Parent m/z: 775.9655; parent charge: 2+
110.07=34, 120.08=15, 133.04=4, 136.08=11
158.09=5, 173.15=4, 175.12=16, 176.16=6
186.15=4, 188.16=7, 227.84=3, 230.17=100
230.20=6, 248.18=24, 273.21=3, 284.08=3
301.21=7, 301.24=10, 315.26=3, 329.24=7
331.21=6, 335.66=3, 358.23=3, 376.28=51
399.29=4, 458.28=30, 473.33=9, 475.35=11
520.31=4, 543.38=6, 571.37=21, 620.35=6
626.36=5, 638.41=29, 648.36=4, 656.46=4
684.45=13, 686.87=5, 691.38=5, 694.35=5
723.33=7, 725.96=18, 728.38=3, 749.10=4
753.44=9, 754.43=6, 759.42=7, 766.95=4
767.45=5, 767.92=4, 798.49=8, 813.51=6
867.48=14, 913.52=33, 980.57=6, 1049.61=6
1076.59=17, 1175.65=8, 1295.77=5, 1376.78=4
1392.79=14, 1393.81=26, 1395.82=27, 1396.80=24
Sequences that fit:
* (+229.16)-K(+100.02)LINDYVK(+229.16) (90%)
Elemental formula: C66[13C]8H121N13[15N]2O20
Monoisotopic mass: 1549.9121 Da
Precursor mass error: +2.8 ppm
Share of listed intensity explained: 50%
Bonds covered: 7 of 7
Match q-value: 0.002
Protein: Alpha-1-antichymotrypsin (SERPINA3, P01011)
Position in protein: 178-185
Neutral mass: 1549.916 Da
Annotated peaks: 136.08 imm. Y | 230.17 intact tag | 376.28 y1 | 458.28 b1 | 475.35 y2 | 543.38 a2 | 571.37 b2 | 638.41 y3 | 656.46 a3 | 684.45 b3 | 753.44 y4 | 766.95 parent-H2O(2+) | 767.45 parent-NH3(2+) | 798.49 b4 | 867.48 y5 | 913.52 b5 | 980.57 y6 | 1076.59 b6 | 1175.65 b7

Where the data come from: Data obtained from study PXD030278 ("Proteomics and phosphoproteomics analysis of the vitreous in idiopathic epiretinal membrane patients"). The sample was obtained from Homo sapiens. Conditions of this sample: material: vitreous humor. Digest: trypsin. The measurements used Orbitrap Exploris 480 as the mass spectrometer and HCD for fragmentation.